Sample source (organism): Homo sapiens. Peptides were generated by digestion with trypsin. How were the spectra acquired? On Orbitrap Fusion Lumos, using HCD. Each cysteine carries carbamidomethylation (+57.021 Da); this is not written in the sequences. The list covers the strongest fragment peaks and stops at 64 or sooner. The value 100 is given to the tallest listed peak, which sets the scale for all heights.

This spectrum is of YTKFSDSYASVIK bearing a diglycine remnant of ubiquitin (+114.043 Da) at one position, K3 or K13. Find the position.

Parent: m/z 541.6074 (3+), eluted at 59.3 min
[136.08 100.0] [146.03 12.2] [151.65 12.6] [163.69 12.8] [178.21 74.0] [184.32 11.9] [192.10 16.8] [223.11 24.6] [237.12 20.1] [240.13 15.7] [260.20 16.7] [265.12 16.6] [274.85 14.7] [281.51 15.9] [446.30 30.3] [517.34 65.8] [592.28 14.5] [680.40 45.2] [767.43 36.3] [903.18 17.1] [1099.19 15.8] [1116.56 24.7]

The fragment evidence, y5 at 517.34, y6 at 680.40 and y7 at 767.43, agrees with K3 but not with K13. Modification site K3, peptide YTK(gg)FSDSYASVIK.

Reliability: 99%
What each peak is:
| m/z | ion |
|---|---|
| 136.08 | Y immonium |
| 237.12 | a2 |
| 260.20 | y2 |
| 265.12 | b2 |
| 446.30 | y4 |
| 517.34 | y5 |
| 592.28 | int. K(gg)FSD |
| 680.40 | y6 |
| 767.43 | y7 |
| 1116.56 | y10 |